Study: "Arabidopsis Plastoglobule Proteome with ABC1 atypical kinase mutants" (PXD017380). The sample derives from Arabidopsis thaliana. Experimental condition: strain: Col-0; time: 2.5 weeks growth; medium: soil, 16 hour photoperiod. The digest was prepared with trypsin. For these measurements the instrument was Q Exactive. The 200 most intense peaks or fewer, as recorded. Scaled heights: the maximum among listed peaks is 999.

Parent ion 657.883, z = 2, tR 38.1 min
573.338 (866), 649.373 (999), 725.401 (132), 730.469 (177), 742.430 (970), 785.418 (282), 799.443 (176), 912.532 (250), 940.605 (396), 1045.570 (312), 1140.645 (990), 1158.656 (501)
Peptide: RIFLPDGLLDR - confident, 99%
Mods: none
Bond coverage: 7 of 10
Residues whose order the peaks leave open: F3-L4, P5-D6, L9-D10
Peak labels: y5 = 573.34, p-NH3²⁺ = 649.37, b6-NH3 = 725.40, b6 = 742.43, y7 = 785.42, b7 = 799.44, b8 = 912.53, y9 = 1045.57, b10 = 1140.65, y10 = 1158.66